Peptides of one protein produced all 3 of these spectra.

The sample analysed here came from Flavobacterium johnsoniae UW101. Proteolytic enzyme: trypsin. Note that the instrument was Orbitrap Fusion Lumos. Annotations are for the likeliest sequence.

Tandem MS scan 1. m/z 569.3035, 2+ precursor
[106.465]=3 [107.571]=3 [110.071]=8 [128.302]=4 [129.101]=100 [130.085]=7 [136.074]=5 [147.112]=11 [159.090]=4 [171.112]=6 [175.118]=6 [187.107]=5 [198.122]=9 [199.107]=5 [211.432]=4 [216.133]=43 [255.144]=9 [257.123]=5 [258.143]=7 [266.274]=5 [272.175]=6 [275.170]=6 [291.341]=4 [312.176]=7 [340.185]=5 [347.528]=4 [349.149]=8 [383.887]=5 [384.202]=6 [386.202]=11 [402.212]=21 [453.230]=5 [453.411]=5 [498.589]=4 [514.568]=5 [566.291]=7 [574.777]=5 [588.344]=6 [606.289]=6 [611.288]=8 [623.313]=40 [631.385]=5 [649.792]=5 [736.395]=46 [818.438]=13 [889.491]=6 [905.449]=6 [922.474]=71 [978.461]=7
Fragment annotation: y1 +K (147.112), y2 +Q (275.170), y4 +YQ (566.291), y5 +G (623.313), y6 +L (736.395), y7 +W (922.474), b2 +SK (216.133), b3 +W (402.212), y1-H2O (129.101), y1-NH3 (130.085), y2-NH3 (258.143), y3-NH3 (386.202), y5-NH3 (606.289), y7-NH3 (905.449), y7-NH3 2+ (453.230), b2-H2O (198.122), b2-NH3 (199.107), b3-H2O (384.202), int(LG) (171.112), int(QQ) (257.123), int(GYQ) (349.149), Y immonium (136.074), W immonium (159.090)
Match: SKWLGYQQK (prob. 0.99)

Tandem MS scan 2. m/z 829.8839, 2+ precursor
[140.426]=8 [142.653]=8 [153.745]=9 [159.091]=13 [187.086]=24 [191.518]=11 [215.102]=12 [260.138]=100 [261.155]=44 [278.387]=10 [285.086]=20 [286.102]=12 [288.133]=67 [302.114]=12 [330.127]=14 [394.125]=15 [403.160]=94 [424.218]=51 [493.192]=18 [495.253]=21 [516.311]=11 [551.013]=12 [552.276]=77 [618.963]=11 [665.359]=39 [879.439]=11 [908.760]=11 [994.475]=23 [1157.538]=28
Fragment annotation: y3 +GGK (261.155), y4 +Y (424.218), y5 +A (495.253), y6 +G (552.276), y7 +I (665.359), y10 +DDV (994.475), y11 +Y (1157.538), b2 +TW (288.133), b3 +D (403.160), a2 (260.138), int(DV) (215.102), int(WD) (302.114), int(DDV) (330.127), int(YDD) (394.125), int(DVYD) (493.192), W immonium (159.091)
Match: TWDVYDDVIGAYGGK (prob. 0.99)

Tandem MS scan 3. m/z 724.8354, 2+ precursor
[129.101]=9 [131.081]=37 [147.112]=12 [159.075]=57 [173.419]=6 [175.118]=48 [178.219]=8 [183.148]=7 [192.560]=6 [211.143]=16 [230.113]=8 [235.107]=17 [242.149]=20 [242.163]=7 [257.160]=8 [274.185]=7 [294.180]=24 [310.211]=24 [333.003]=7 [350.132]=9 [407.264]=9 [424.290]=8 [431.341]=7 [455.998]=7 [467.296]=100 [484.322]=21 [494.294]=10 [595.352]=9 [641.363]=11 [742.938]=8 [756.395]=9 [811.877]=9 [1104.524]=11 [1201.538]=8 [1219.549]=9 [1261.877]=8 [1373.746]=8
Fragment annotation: y1 +K (147.112), y2 +F (294.180), y3 +L (407.264), y4 +S (494.294), y5 +F (641.363), y6 +D (756.395), y9 +FNS (1104.524), y10 +D (1219.549), b2 +SA (159.075), b3 +A (230.113), y1-H2O (129.101), y10-H2O (1201.538), a2 (131.081), int(SDF) (350.132)
Match: SAADFNSDFSLFK (prob. 0.99)

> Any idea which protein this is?
Alpha-2-macroglobulin domain protein (Fjoh_1529, A5FJR3).